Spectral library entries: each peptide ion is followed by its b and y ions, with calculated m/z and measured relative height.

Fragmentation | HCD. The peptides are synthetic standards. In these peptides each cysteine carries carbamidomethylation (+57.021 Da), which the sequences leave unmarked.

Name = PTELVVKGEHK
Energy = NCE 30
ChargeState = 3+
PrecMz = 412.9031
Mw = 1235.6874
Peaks
147.113 = 82 [y1]
199.108 = 31 [b2]
284.172 = 28 [y2]
328.150 = 44 [b3]
441.234 = 63 [b4]
470.236 = 100 [y4]
540.303 = 43 [b5]
570.325 = 59 [y10++]
598.331 = 55 [y5]
697.399 = 55 [y6]
$$$$

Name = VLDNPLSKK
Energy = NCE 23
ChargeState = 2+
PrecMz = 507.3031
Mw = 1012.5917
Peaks
147.113 = 6 [y1]
213.160 = 33 [b2]
275.208 = 2 [y2]
328.187 = 14 [b3]
343.713 = 3 [y6++]
362.240 = 5 [y3]
401.227 = 15 [y7++]
442.230 = 5 [b4]
457.769 = 31 [y8++]
572.377 = 16 [y5]
652.366 = 2 [b6]
686.420 = 19 [y6]
739.398 = 2 [b7]
801.446 = 100 [y7]
867.493 = 4 [b8]
914.531 = 16 [y8]
$$$$

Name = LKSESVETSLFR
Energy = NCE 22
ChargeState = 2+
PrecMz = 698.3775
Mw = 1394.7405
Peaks
175.119 = 5 [y1]
242.186 = 66 [b2]
322.187 = 4 [y2]
329.218 = 8 [b3]
435.271 = 3 [y3]
458.261 = 10 [b4]
522.303 = 6 [y4]
545.293 = 5 [b5]
623.351 = 14 [y5]
641.836 = 31 [y11++]
644.361 = 13 [b6]
752.394 = 22 [y6]
773.404 = 8 [b7]
851.462 = 13 [y7]
874.452 = 2 [b8]
938.494 = 25 [y8]
961.484 = 1 [b9]
1067.537 = 13 [y9]
1074.568 = 2 [b10]
1154.569 = 100 [y10]
1221.636 = 1 [b11]
$$$$

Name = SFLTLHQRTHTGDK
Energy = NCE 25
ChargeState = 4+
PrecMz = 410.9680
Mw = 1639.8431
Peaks
147.113 = 11 [y1]
235.108 = 15 [b2]
319.161 = 1 [y3]
348.192 = 1 [b3]
360.516 = 8 [y9+++]
398.211 = 8 [y10+++]
407.712 = 2 [y7++]
420.209 = 3 [y4]
431.893 = 30 [y11+++]
469.588 = 100 [y12+++]
471.741 = 10 [y8++]
518.611 = 7 [y13+++]
540.271 = 28 [y9++]
557.268 = 1 [y5]
596.813 = 32 [y10++]
647.337 = 40 [y11++]
658.315 = 2 [y6]
703.879 = 4 [y12++]
942.475 = 1 [y8]
$$$$

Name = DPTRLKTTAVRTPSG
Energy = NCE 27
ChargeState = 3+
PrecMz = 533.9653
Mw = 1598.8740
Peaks
163.071 = 12 [y2]
213.087 = 7 [b2]
260.124 = 14 [y3]
314.135 = 3 [b3]
344.193 = 10 [y7++]
356.211 = 30 [b6++]
361.172 = 6 [y4]
394.717 = 22 [y8++]
406.735 = 66 [b7++]
445.241 = 27 [y9++]
457.259 = 29 [b8++]
470.236 = 12 [b4]
492.777 = 21 [b9++]
509.288 = 39 [y10++]
517.273 = 31 [y5]
542.311 = 5 [b10++]
565.830 = 4 [y11++]
583.320 = 20 [b5]
616.341 = 85 [y6]
620.362 = 8 [b11++]
643.881 = 6 [y12++]
670.886 = 10 [b12++]
687.378 = 100 [y7]
694.404 = 37 [y13++]
711.415 = 72 [b6]
742.931 = 5 [y14++]
762.928 = 8 [b14++]
788.426 = 85 [y8]
812.462 = 8 [b7]
889.474 = 42 [y9]
$$$$

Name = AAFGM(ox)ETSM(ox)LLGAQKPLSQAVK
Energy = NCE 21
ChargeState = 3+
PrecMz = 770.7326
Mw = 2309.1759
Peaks
143.081 = 14 [b2]
147.113 = 7 [y1]
290.150 = 26 [b3]
347.171 = 20 [b4]
435.774 = 4 [y8++]
494.207 = 17 [b5]
535.322 = 6 [y10++]
563.833 = 29 [y11++]
620.375 = 8 [y12++]
623.249 = 15 [b6]
676.917 = 5 [y13++]
742.446 = 22 [y7]
793.950 = 41 [y15++]
844.474 = 53 [y16++]
908.995 = 63 [y17++]
982.513 = 36 [y18++]
1011.024 = 100 [y19++]
1071.448 = 6 [b10]
1084.558 = 33 [y20++]
1184.533 = 8 [b11]
$$$$

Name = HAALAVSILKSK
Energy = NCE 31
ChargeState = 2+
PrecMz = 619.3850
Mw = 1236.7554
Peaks
147.113 = 16 [y1]
209.103 = 100 [b2]
234.145 = 26 [y2]
280.140 = 26 [b3]
325.685 = 1 [b7++]
362.240 = 21 [y3]
382.227 = 1 [b8++]
393.224 = 22 [b4]
438.769 = 1 [b9++]
464.262 = 16 [b5]
475.324 = 13 [y4]
546.332 = 10 [b11++]
550.856 = 4 [y11++]
563.330 = 15 [b6]
588.408 = 3 [y5]
650.362 = 12 [b7]
675.440 = 14 [y6]
763.446 = 11 [b8]
774.508 = 16 [y7]
845.545 = 24 [y8]
876.530 = 21 [b9]
958.630 = 20 [y9]
1004.625 = 4 [b10]
1029.667 = 67 [y10]
1100.704 = 31 [y11]
$$$$

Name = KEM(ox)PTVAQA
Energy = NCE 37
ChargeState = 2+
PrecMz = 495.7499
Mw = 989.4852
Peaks
218.114 = 20 [y2]
302.144 = 31 [b5++]
405.180 = 31 [b3]
603.281 = 31 [b5]
702.349 = 100 [b6]
773.386 = 36 [b7]
$$$$

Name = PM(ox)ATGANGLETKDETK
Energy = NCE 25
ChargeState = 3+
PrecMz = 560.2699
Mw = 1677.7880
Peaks
147.113 = 17 [y1]
245.095 = 52 [b2]
248.160 = 86 [y2]
316.133 = 15 [b3]
361.190 = 24 [y6++]
377.203 = 16 [y3]
417.180 = 8 [b4]
425.711 = 10 [y7++]
482.253 = 10 [y8++]
492.230 = 13 [y4]
510.764 = 20 [y9++]
545.239 = 19 [b6]
567.786 = 8 [y10++]
620.325 = 12 [y5]
631.815 = 14 [y12++]
651.803 = 27 [b13++]
659.282 = 6 [b7]
682.339 = 28 [y13++]
716.325 = 100 [b14++]
717.857 = 95 [y14++]
721.373 = 31 [y6]
766.849 = 10 [b15++]
791.375 = 35 [y15++]
829.387 = 6 [b9]
850.415 = 44 [y7]
958.430 = 5 [b10]
$$$$

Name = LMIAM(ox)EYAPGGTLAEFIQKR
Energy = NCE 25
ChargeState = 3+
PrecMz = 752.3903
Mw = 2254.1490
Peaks
175.119 = 7 [y1]
245.132 = 81 [b2]
358.216 = 29 [b3]
429.253 = 18 [b4]
431.272 = 4 [y3]
446.256 = 6 [y7++]
576.288 = 4 [b5]
658.870 = 73 [y12++]
691.425 = 5 [y5]
694.388 = 52 [y13++]
705.331 = 10 [b6]
775.920 = 48 [y14++]
820.468 = 10 [y6]
840.441 = 47 [y15++]
891.505 = 10 [y7]
913.959 = 55 [y16++]
939.431 = 7 [b8]
949.477 = 100 [y17++]
1006.019 = 39 [y18++]
1071.540 = 9 [y19++]
1316.732 = 14 [y12]
1387.769 = 5 [y13]
$$$$

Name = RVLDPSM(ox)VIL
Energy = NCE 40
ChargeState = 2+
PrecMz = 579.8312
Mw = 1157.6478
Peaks
132.102 = 3 [y1]
245.186 = 10 [y2]
256.177 = 1 [b2]
291.174 = 1 [b5++]
334.690 = 1 [b6++]
369.261 = 6 [b3]
408.208 = 3 [b7++]
457.742 = 1 [b8++]
484.288 = 100 [b4]
581.341 = 5 [b5]
668.373 = 16 [b6]
815.408 = 69 [b7]
914.476 = 23 [b8]
1027.560 = 1 [b9]
$$$$